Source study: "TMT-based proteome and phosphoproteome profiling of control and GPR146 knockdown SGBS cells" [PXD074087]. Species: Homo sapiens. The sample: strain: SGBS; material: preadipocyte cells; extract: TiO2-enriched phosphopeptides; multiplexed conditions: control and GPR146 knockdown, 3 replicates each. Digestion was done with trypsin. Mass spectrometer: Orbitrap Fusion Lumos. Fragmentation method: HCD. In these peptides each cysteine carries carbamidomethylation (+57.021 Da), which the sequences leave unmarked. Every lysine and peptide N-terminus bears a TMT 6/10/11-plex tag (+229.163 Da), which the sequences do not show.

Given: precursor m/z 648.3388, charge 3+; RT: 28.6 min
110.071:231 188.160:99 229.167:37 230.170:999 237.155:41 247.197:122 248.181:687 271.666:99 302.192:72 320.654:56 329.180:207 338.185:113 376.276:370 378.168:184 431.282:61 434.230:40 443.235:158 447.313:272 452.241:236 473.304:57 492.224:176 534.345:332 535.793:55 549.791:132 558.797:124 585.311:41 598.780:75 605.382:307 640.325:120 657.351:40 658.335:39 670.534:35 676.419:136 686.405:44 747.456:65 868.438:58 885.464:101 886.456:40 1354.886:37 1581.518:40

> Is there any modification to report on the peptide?
Yes. Modification(s): phosphorylation on S3.

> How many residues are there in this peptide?
14 amino acid residues.

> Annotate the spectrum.
y1 at 376.276; y2 at 447.313; y3 at 534.345; y4 at 605.382; y5 at 676.419; y6 at 747.456; b2 at 473.304; b2^2 at 237.155; b3^2 at 320.654; b4^2 at 378.168; b6^2 at 492.224; b8^2 at 598.780; b3-98^2 at 271.666; b4-98 at 657.351; b4-98^2 at 329.180; b6-98 at 885.464; b6-98^2 at 443.235; b8-98^2 at 549.791; b9-98^2 at 585.311; tag ion at 230.170

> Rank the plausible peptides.
#1 SRS(+79.97)DIDVNAAASAK (prob. 98%)

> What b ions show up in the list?
b2, b3, b4, b6 and b8.

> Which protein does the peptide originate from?
CLIP-associating protein 1 (CLASP1, Q7Z460), residues 598 to 611.

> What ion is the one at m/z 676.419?
m/z 676.419: y5, the last 5 residues (AASAK), charge 1+.